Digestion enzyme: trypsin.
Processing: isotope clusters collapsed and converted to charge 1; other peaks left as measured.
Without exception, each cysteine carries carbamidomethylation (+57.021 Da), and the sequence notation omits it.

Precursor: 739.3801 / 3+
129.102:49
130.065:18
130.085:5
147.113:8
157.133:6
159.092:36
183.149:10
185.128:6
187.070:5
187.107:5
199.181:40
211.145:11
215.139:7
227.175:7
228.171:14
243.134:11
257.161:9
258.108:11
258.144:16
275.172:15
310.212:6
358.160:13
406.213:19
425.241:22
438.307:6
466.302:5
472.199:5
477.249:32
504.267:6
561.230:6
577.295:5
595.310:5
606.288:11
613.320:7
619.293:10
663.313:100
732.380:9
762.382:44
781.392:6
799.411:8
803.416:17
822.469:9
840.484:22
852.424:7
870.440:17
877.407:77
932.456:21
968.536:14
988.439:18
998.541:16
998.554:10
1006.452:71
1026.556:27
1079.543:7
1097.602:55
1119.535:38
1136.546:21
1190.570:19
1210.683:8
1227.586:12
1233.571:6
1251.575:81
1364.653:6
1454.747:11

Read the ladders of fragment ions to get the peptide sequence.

Given a precursor m/z of 739.3801 and a charge of 3+, the neutral mass equals 2215.118 Da.

The y-ion series, read from the C-terminus, with a start of 19.018 (water plus a proton):
y1 147.113: +128.095 = K
y2 275.172: +128.059 = Q
y3 406.213: +131.041 = M
y4 477.249: +71.036 = A
y5 606.288: +129.039 = E
y6 663.313: +57.025 = G
y7 762.382: +99.069 = V
y8 877.407: +115.025 = D
y9 1006.452: +129.045 = E
y10 1119.535: +113.083 = L/I
y11 1190.570: +71.035 = A
Remainder from the last y ion to MH+: 1025.56 = residues left unassigned

Series: b; read from: N-terminus; start: a proton (1.007):
b2 228.171: +227.164 = a gap (could be K + V, in either order)
b4 438.307: +210.136 = a gap (could be L/I + P, in either order)
b ion 840.484: +402.177 = residues left unassigned
b ion 1026.556: +186.072 = W
b ion 1097.602: +71.046 = A
b ion 1210.683: +113.081 = L/I
b ion 1454.747: +244.064 = a gap (could be D + E, in either order)

The steps fix <227.164><210.136><402.177>WALEDVGEAMQK, where a mass stands for residues that they leave open. I and L are not distinguished.

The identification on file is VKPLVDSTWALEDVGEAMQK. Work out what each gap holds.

227.164 Da is VK, whose residues add up to 227.163.
210.136 Da is PL, whose residues add up to 210.137.
402.177 Da is VDST, whose residues add up to 402.175.
The whole peptide comes to 2215.119 Da, against 2215.118 measured.

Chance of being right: 99%
Peak annotations:
* 129.102 = y1-H2O
* 130.085 = y1-NH3
* 147.113 = y1
* 157.133 = AL-CO internal
* 159.092 = immonium W
* 185.128 = AL internal
* 187.070 = GE internal
* 211.145 = b2-NH3
* 215.139 = LE-CO internal
* 228.171 = b2
* 243.134 = LE internal
* 257.161 = y2-H2O
* 258.108 = GEA internal
* 258.144 = y2-NH3
* 275.172 = y2
* 310.212 = PLV internal
* 358.160 = LED internal
* 406.213 = y3
* 425.241 = PLVD internal
* 438.307 = b4
* 477.249 = y4
* 606.288 = y5
* 613.320 = PLVDST internal
* 663.313 = y6
* 762.382 = y7
* 822.469 = b8-H2O
* 840.484 = b8
* 870.440 = b16++
* 877.407 = y8
* 988.439 = y9-H2O
* 1006.452 = y9
* 1026.556 = b9
* 1097.602 = b10
* 1119.535 = y10
* 1190.570 = y11
* 1210.683 = b11
* 1454.747 = b13